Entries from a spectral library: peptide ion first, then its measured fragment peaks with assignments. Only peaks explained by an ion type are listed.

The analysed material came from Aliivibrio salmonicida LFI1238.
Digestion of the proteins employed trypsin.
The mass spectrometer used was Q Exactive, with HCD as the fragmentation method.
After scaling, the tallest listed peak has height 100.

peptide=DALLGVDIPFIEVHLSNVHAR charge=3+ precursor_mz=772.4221
159.076	25	a2
171.113	6	int. LG
175.119	14	y1
183.113	6	int. LS-18
183.149	26	int. IP-28
187.071	76	b2
199.180	13	int. LL-28
201.123	20	int. LS
211.144	18	int. IP
217.133	20	int. PF-28
227.175	7	int. LL
229.118	7	int. DI
245.128	41	int. PF
246.156	10	y2
272.124	54	int. GVD
272.160	17	a3
300.155	100	b3
326.171	25	int. DIP
358.212	20	int. IPF
383.212	10	y3
385.207	24	int. LGVD
413.239	6	b4
442.265	7	a5
470.261	8	b5
487.255	28	int. PFIE
586.324	11	int. PFIEV
596.327	6	y5
637.852	9	y11^2+
683.358	35	y6
723.383	9	int. PFIEVH
759.911	75	y13^2+
796.442	32	y7
816.453	12	y14^2+
873.965	7	y15^2+
933.500	62	y8
952.015	6	y17^2+
1032.570	28	y9
1161.612	37	y10
1274.694	17	y11
1421.765	14	y12
1518.817	63	y13
Certainty: 0.99

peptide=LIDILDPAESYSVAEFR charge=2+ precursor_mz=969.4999
136.076	31	imm. Y
141.102	9	int. PA-28
143.118	10	int. VA-28
158.092	7	y1-17
169.097	13	int. PA
171.113	11	int. VA
175.119	37	y1
185.092	7	int. DP-28
187.108	9	int. SV
199.071	9	int. ES-18
199.181	43	a2
201.087	7	int. AE
201.123	42	int. ID-28
213.087	13	int. DP
217.082	10	int. ES
227.175	33	b2
229.118	32	int. ID
298.140	9	int. PAE
300.156	7	int. VAE
322.188	18	y2
342.202	100	b3
427.291	18	a4
455.287	20	b4
457.228	9	int. DILD
522.267	7	y4
958.462	12	y8
1255.596	87	y11
1370.624	23	y12
1483.711	10	y13
Certainty: 0.99

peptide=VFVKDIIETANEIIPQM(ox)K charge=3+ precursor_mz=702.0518
147.113	4	y1
173.092	5	int. TA
186.087	5	int. AN
201.123	12	int. DI-28
215.139	6	int. IE-28
216.098	5	int. NE-28
219.149	23	a2
226.082	10	int. NE-18
226.119	21	int. PQ
229.118	5	int. DI
230.150	7	y2-64
243.134	4	int. IE
244.093	17	int. NE
247.144	23	b2
276.137	4	y2-18
287.135	4	int. TAN
294.148	24	y2
315.130	5	int. ANE
346.212	4	b3
357.177	8	int. NEI
373.154	9	int. PQM(ox)
404.196	5	y3-18
405.178	4	y3-17
455.261	49	y4-64
470.298	4	int. KDII
501.248	5	y4-18
514.295	5	b9-18^2+
519.260	100	y4
568.345	9	y5-64
589.335	7	b5
632.343	22	y5
680.360	7	b12^2+
745.428	8	y6
815.503	11	b7
944.545	8	b8
988.513	4	y8
1359.718	4	b12
Certainty: 0.99

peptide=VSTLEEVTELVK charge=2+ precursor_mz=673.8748
102.055	20	imm. E
129.102	60	y1-18
130.086	32	y1-17
147.113	63	y1
159.113	46	a2
169.097	16	b2-18
187.108	36	b2
246.181	30	y2
270.144	100	b3-18
288.155	16	b3
326.171	14	int. TLE-18
344.181	22	int. TLE
358.160	11	int. EEV
359.265	19	y3
488.307	15	y4
571.818	12	y10-18^2+
589.355	36	y5
688.423	28	y6
817.465	47	y7
946.508	70	y8
1059.592	22	y9
Certainty: 0.99

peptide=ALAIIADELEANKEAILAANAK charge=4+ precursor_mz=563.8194
157.133	100	a2
185.128	99	b2
200.139	46	y2-18
201.123	33	y2-17
218.150	19	y2
256.165	64	b3
257.124	14	int. AAN
298.212	20	int. LAI
315.165	15	y3-17
316.114	12	int. ADE
332.192	20	y3
341.254	19	a4
369.249	36	b4
403.230	38	y4
474.267	74	y5
587.351	58	y6
671.869	13	y13^2+
771.471	15	y8
885.964	14	y17^2+
900.514	13	y9
Certainty: 0.99